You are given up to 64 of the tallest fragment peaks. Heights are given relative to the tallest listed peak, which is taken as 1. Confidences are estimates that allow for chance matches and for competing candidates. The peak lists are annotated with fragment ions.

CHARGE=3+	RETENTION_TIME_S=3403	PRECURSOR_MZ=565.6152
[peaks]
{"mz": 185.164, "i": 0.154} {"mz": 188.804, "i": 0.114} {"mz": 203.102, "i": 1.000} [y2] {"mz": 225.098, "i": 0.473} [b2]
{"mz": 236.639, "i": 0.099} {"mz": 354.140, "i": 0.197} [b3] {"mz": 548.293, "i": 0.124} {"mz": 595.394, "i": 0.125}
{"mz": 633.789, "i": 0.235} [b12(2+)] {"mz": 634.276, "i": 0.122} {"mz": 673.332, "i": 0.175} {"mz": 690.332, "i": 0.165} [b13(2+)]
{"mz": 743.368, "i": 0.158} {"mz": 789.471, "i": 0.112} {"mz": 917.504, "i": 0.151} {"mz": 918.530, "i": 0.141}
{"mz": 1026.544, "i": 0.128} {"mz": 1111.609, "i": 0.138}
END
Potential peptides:
1. SHETAAASEREPLLPS | 0.90
Calculated mass: 1693.8271 Da
Precursor error: -2.0 ppm
Bonds covered: 5 of 15
Protein match: Lysosomal amino acid transporter 1 homolog (Slc66a1, Q8C4N4)
Protein positions: 278-293

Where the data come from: In terms of species, the sample is from Mus musculus. The digest was prepared with trypsin. The spectra come from Orbitrap Exploris 480, and fragmentation was by HCD.